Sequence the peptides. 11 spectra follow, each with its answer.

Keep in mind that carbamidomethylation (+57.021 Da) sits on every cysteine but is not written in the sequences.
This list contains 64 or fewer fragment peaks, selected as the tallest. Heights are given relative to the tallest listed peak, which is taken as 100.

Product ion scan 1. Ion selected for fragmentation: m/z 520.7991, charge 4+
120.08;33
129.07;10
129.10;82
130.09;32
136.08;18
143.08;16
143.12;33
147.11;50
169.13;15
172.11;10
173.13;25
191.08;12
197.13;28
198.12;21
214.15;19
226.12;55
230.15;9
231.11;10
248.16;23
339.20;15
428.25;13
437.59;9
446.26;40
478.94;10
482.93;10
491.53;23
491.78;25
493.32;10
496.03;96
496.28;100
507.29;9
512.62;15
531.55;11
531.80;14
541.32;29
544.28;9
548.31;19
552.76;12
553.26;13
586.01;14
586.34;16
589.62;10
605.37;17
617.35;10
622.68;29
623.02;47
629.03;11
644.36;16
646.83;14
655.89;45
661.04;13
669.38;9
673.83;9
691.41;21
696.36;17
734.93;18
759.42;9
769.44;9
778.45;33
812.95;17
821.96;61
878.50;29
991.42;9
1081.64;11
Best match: VPQISSSATKPRAIPTPTTK [0.99]
Molecular formula: C91H158N26O29
Precursor neutral mass: 2079.167 Da
Ion assignments: 129.10 is y_1-H2O, 130.09 is y_1-NH3, 147.11 is y_1, 169.13 is a_2, 197.13 is b_2, 230.15 is y_2-H2O, 248.16 is y_2, 339.20 is int(PQI), 428.25 is y_4-H2O, 446.26 is y_4, 496.03 is y_19⁴⁺, 496.28 is y_19⁴⁺ 13C, 507.29 is b_5-H2O, 541.32 is y_10²⁺, 548.31 is y_16³⁺, 586.01 is y_17³⁺, 586.34 is y_17³⁺ 13C, 605.37 is y_11²⁺, 644.36 is y_6, 655.89 is y_12²⁺, 661.04 is y_19³⁺, 691.41 is y_13²⁺, 734.93 is y_14²⁺, 769.44 is y_15-H2O²⁺, 778.45 is y_15²⁺, 812.95 is y_16-H2O²⁺, 821.96 is y_16²⁺, 878.50 is y_17²⁺, 1081.64 is y_10

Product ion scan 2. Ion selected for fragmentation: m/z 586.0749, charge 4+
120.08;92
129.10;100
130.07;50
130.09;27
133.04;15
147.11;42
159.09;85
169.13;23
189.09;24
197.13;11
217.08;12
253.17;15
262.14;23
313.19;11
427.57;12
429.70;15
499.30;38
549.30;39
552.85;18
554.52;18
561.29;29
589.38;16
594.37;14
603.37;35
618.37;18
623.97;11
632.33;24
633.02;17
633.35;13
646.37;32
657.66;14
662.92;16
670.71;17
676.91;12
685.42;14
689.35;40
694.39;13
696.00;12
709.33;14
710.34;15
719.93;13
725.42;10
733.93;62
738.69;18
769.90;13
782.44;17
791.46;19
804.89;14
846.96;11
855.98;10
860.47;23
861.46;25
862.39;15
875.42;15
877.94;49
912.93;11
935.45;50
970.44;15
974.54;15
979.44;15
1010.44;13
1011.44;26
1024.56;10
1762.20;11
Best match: LRPLLRNIQTFNWGAGEIDK [0.90]
Molecular formula: C106H169N31O29
Precursor neutral mass: 2340.270 Da
Ion assignments: 120.08 is immonium F, 129.10 is y_1-H2O, 130.09 is y_1-NH3, 147.11 is y_1, 159.09 is immonium W, 253.17 is b_2-NH3, 262.14 is y_2, 429.70 is y_8-NH3²⁺, 552.85 is b_9²⁺, 561.29 is y_5, 594.37 is b_10-H2O²⁺, 603.37 is b_10²⁺, 632.33 is y_6, 676.91 is b_11²⁺, 689.35 is y_7, 725.42 is b_12-NH3²⁺, 733.93 is b_12²⁺, 846.96 is b_14-NH3²⁺, 875.42 is y_8

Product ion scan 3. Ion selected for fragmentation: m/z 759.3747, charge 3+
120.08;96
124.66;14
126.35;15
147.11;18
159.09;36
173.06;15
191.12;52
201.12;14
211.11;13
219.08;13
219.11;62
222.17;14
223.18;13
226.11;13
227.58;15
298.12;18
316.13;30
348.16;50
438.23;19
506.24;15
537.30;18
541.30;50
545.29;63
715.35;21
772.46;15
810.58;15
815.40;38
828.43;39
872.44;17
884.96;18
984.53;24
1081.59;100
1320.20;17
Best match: FAEWLLSMGCPPDKVPSVDK [0.90]
Molecular formula: C103H158N24O30S2
Precursor neutral mass: 2275.102 Da
Ion assignments: 120.08 is immonium F, 147.11 is y_1, 159.09 is immonium W, 191.12 is a_2, 201.12 is int(LS), 219.08 is int(SM), 219.11 is b_2, 298.12 is int(EW-H2O), 316.13 is int(EW), 348.16 is b_3, 438.23 is int(PPDK), 537.30 is int(PPDKV), 541.30 is y_10²⁺, 545.29 is y_5, 715.35 is y_13²⁺, 772.46 is y_7, 815.40 is y_15²⁺, 984.53 is y_9, 1081.59 is y_10

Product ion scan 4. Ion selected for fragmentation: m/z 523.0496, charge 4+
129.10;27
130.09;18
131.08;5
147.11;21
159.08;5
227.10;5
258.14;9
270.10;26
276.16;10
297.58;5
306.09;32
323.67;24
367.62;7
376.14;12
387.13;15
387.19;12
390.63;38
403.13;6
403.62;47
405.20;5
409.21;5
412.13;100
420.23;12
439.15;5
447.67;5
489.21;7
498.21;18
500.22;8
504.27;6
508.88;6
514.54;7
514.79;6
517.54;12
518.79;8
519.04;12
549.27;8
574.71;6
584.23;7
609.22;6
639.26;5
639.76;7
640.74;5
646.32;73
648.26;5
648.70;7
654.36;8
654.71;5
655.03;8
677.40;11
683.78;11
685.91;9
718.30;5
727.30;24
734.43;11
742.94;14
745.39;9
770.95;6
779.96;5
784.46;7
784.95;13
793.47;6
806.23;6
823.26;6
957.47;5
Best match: KQVRVFRLITENTVEEK [0.90]
Molecular formula: C92H157N27O28
Precursor neutral mass: 2088.169 Da
Ion assignments: 129.10 is y_1-H2O, 130.09 is y_1-NH3, 147.11 is y_1, 258.14 is y_2-H2O, 276.16 is y_2, 387.19 is y_3-H2O, 405.20 is y_3, 504.27 is y_4, 518.79 is precursor-NH3⁴⁺, 519.04 is precursor-NH3⁴⁺ 13C, 654.36 is y_16³⁺, 677.40 is b_11-NH3²⁺, 685.91 is b_11²⁺, 734.43 is b_12-NH3²⁺, 742.94 is b_12²⁺, 784.46 is b_13-H2O²⁺, 784.95 is b_13-NH3²⁺, 793.47 is b_13²⁺

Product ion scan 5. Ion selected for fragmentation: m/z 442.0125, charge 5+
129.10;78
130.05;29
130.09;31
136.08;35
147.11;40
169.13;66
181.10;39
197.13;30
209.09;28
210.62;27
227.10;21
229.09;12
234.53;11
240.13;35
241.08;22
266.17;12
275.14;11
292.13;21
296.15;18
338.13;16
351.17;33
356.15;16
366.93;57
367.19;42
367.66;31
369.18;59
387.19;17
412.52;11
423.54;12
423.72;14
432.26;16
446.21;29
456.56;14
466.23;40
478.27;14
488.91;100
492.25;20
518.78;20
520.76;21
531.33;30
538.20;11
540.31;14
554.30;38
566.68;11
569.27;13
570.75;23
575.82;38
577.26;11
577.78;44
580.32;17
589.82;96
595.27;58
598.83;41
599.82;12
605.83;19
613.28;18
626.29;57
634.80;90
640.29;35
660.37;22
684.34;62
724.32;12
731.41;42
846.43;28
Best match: EKEPEEPVNNGHDAEVERK [0.99]
Molecular formula: C91H144N28O36
Precursor neutral mass: 2205.026 Da
Ion assignments: 129.10 is y_1-H2O, 130.09 is y_1-NH3, 147.11 is y_1, 169.13 is int(PV-CO), 197.13 is int(PV), 209.09 is int(EP-H2O), 227.10 is int(EP), 229.09 is int(NN), 240.13 is b_2-H2O, 266.17 is y_4²⁺, 338.13 is int(EPE-H2O), 356.15 is int(EPE), 369.18 is b_3-H2O, 387.19 is b_3, 423.54 is y_11³⁺, 423.72 is y_7²⁺, 432.26 is y_3, 456.56 is y_12³⁺, 466.23 is b_4-H2O, 488.91 is y_13³⁺, 492.25 is y_8²⁺, 520.76 is y_9²⁺, 531.33 is y_4, 569.27 is y_10-NH3²⁺, 577.78 is y_10²⁺, 595.27 is b_5-H2O, 613.28 is b_5, 626.29 is y_11-NH3²⁺, 634.80 is y_11²⁺, 660.37 is y_5, 684.34 is y_12²⁺, 724.32 is b_6-H2O, 731.41 is y_6, 846.43 is y_7

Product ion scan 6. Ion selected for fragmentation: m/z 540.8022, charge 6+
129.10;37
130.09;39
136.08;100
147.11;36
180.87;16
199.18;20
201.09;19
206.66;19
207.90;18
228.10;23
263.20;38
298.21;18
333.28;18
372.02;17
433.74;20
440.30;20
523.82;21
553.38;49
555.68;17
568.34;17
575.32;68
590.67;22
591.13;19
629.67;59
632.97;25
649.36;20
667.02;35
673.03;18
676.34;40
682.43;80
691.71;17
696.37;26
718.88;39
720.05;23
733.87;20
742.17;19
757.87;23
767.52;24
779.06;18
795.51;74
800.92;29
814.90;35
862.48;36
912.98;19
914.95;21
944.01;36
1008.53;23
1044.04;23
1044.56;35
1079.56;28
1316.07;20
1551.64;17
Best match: IRGLLEIISSAAEYSELSIRHREENIIK [0.90]
Molecular formula: C142H239N41O45
Precursor neutral mass: 3238.770 Da
Ion assignments: 129.10 is y_1-H2O, 130.09 is y_1-NH3, 136.08 is immonium Y, 147.11 is y_1, 201.09 is int(AE), 440.30 is b_4, 553.38 is b_5, 575.32 is y_14³⁺, 629.67 is y_15³⁺, 682.43 is b_6, 696.37 is y_17³⁺, 720.05 is y_18³⁺, 767.52 is a_7, 795.51 is b_7, 862.48 is y_14²⁺, 944.01 is y_15²⁺, 1008.53 is y_16²⁺, 1044.04 is y_17²⁺, 1044.56 is y_17²⁺ 13C, 1079.56 is y_18²⁺

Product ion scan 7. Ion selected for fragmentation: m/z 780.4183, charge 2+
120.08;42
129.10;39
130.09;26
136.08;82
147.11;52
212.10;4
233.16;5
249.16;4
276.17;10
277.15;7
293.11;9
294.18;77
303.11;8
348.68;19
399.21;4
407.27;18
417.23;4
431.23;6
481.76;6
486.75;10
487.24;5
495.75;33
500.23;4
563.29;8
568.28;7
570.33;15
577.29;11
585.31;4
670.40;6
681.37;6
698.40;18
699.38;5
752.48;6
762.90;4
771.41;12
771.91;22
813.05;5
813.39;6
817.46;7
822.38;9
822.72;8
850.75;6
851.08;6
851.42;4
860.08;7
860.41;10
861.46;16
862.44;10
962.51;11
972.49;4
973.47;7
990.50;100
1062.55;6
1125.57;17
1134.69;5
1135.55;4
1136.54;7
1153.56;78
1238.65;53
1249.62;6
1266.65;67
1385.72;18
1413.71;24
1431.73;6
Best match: QNRVSIYEYLFK [0.99]
Molecular formula: C73H110N18O20
Precursor neutral mass: 1558.822 Da
Ion assignments: 120.08 is immonium F, 129.10 is y_1-H2O, 130.09 is y_1-NH3, 136.08 is immonium Y, 147.11 is y_1, 276.17 is y_2-H2O, 277.15 is y_2-NH3, 293.11 is int(YE), 294.18 is y_2, 399.21 is b_3, 407.27 is y_3, 431.23 is b_7²⁺, 486.75 is b_8-H2O²⁺, 487.24 is b_8-NH3²⁺, 495.75 is b_8²⁺, 568.28 is b_5-NH3, 570.33 is y_4, 577.29 is b_9²⁺, 585.31 is b_5, 670.40 is a_6, 681.37 is b_6-NH3, 698.40 is b_6, 699.38 is y_5, 771.41 is precursor-H2O²⁺, 771.91 is precursor-NH3²⁺, 861.46 is b_7, 962.51 is a_8, 972.49 is b_8-H2O, 973.47 is b_8-NH3, 990.50 is b_8, 1062.55 is y_8, 1125.57 is a_9, 1135.55 is b_9-H2O, 1136.54 is b_9-NH3, 1153.56 is b_9, 1238.65 is a_10, 1249.62 is b_10-NH3, 1266.65 is b_10, 1385.72 is a_11, 1413.71 is b_11

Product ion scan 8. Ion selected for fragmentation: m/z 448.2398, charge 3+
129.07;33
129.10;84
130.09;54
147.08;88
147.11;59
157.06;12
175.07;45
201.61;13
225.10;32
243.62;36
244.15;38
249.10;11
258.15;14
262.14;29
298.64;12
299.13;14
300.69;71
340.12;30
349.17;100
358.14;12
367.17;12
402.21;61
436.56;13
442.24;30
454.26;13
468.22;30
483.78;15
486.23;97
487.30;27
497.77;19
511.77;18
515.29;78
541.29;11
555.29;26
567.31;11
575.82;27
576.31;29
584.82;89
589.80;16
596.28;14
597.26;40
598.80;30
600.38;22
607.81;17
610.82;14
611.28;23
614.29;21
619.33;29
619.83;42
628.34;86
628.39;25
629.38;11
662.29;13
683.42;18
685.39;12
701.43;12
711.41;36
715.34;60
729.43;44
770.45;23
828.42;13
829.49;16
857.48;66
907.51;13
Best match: SSARILTQHSDK [0.99]
Molecular formula: C55H95N19O20
Precursor neutral mass: 1341.698 Da
Ion assignments: 129.10 is y_1-H2O, 130.09 is y_1-NH3, 147.08 is a_2, 147.11 is y_1, 157.06 is b_2-H2O, 175.07 is b_2, 201.61 is b_4²⁺, 225.10 is int(HS), 243.62 is y_4²⁺, 258.15 is b_5²⁺, 262.14 is y_2, 298.64 is y_5-H2O²⁺, 299.13 is y_5-NH3²⁺, 340.12 is int(HSD), 349.17 is y_3, 367.17 is int(TQH), 402.21 is b_4, 442.24 is precursor-H2O³⁺, 468.22 is y_4-H2O, 486.23 is y_4, 487.30 is a_5, 497.77 is b_9²⁺, 515.29 is b_5, 541.29 is b_10²⁺, 575.82 is y_10-H2O²⁺, 576.31 is y_10-NH3²⁺, 584.82 is y_10²⁺, 589.80 is b_11-H2O²⁺, 596.28 is y_5-H2O, 597.26 is y_5-NH3, 598.80 is b_11²⁺, 614.29 is y_5, 619.33 is y_11-H2O²⁺, 619.83 is y_11-NH3²⁺, 628.34 is y_11²⁺, 701.43 is a_7, 711.41 is b_7-H2O, 715.34 is y_6, 729.43 is b_7, 828.42 is y_7, 829.49 is a_8, 857.48 is b_8

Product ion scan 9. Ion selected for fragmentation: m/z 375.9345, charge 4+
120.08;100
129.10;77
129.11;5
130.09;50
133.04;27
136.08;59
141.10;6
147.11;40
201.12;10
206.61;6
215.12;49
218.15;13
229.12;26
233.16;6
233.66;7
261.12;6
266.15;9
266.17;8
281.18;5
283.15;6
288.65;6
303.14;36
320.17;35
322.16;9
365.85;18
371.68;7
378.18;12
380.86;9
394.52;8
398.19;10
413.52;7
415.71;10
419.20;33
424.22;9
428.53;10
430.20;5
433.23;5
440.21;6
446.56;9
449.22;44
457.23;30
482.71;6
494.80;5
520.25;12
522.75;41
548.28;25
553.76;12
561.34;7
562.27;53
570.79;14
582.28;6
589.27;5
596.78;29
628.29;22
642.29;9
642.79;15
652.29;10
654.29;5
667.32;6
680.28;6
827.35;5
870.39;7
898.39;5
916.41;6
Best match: YRHFSRFECAK [0.99]
Molecular formula: C67H97N21O17S
Precursor neutral mass: 1499.709 Da
Ion assignments: 120.08 is immonium F, 129.10 is y_1-H2O, 130.09 is y_1-NH3, 133.04 is immonium C(cam), 136.08 is immonium Y, 147.11 is y_1, 201.12 is y_2-NH3, 218.15 is y_2, 229.12 is b_3²⁺, 283.15 is b_6³⁺, 303.14 is b_2-NH3, 320.17 is b_2, 378.18 is y_3, 394.52 is y_9³⁺, 415.71 is b_6-NH3²⁺, 424.22 is b_6²⁺, 428.53 is b_9³⁺, 440.21 is b_3-NH3, 446.56 is y_10³⁺, 449.22 is y_7²⁺, 457.23 is b_3, 520.25 is int(SRFE), 522.75 is y_8²⁺, 553.76 is b_8-NH3²⁺, 562.27 is b_8²⁺, 582.28 is y_9-H2O²⁺, 642.29 is b_9²⁺, 654.29 is y_5

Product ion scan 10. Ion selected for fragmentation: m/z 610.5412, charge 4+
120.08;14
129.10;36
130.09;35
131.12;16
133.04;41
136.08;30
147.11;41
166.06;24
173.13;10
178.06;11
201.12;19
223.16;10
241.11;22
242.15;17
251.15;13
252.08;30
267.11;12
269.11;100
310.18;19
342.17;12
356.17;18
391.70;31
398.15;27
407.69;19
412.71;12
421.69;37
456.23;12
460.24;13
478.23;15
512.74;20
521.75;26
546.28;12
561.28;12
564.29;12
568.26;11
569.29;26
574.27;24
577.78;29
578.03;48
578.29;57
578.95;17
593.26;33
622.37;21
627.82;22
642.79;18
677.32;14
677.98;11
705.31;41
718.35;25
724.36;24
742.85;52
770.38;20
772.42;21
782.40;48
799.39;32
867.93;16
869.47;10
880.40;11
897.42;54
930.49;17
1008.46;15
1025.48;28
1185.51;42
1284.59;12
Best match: MHELGHHLSLVCQDCGRVYK [0.99]
Molecular formula: C103H163N33O30S3
Precursor neutral mass: 2438.136 Da
Ion assignments: 129.10 is y_1-H2O, 130.09 is y_1-NH3, 133.04 is immonium C(cam), 136.08 is immonium Y, 147.11 is y_1, 173.13 is int(LS-CO), 201.12 is int(LS), 223.16 is int(HL-CO), 241.11 is a_2, 251.15 is int(HL), 267.11 is int(HE), 269.11 is b_2, 310.18 is y_2, 391.70 is y_6²⁺, 398.15 is b_3, 421.69 is b_7²⁺, 478.23 is b_8²⁺, 512.74 is b_9-H2O²⁺, 521.75 is b_9²⁺, 568.26 is b_5, 569.29 is b_10-H2O²⁺, 577.78 is y_19⁴⁺, 578.03 is y_19⁴⁺ 13C, 578.29 is b_10²⁺, 578.95 is y_14³⁺, 593.26 is y_9²⁺, 622.37 is y_5, 627.82 is b_11²⁺, 642.79 is y_10²⁺, 677.32 is a_6, 705.31 is b_6, 724.36 is y_18³⁺, 742.85 is y_12²⁺, 782.40 is y_6, 799.39 is y_13²⁺, 867.93 is y_14²⁺, 880.40 is y_7-NH3, 897.42 is y_7, 1008.46 is y_8-NH3, 1025.48 is y_8, 1185.51 is y_9, 1284.59 is y_10

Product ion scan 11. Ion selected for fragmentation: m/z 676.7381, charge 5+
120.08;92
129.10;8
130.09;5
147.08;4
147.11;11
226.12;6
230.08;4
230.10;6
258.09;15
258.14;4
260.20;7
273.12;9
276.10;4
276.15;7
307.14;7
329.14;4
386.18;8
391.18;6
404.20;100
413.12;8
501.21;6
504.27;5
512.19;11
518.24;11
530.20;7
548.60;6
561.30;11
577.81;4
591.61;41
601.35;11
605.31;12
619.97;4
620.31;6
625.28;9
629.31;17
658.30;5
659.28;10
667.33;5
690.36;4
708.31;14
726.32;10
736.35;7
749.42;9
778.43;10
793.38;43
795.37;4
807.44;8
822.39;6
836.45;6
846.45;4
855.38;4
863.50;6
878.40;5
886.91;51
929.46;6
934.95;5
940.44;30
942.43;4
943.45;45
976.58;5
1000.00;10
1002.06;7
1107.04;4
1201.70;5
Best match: NNKGEIEHPSHLSAEEIIVDNLFGMTLDEK [0.90]
Molecular formula: C146H231N39O51S
Precursor neutral mass: 3378.654 Da
Ion assignments: 120.08 is immonium F, 129.10 is y_1-H2O, 130.09 is y_1-NH3, 147.11 is y_1, 230.08 is int(DN), 258.14 is y_2-H2O, 276.15 is y_2, 329.14 is int(VDN), 391.18 is y_3, 504.27 is y_4, 548.60 is b_15³⁺, 591.61 is b_16³⁺, 605.31 is y_5, 629.31 is b_17³⁺, 736.35 is y_6, 793.38 is y_7, 822.39 is b_15²⁺, 878.40 is b_16-NH3²⁺, 886.91 is b_16²⁺, 934.95 is b_17-NH3²⁺, 940.44 is y_8, 943.45 is b_17²⁺, 1000.00 is b_18²⁺, 1107.04 is b_20²⁺

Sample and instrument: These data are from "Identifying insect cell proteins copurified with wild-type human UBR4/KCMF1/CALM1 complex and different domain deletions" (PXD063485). The sample was obtained from Trichoplusia ni. The protein sample was treated with trypsin for digestion. The instrument in this experiment was Orbitrap Exploris 480; ions were fragmented by HCD.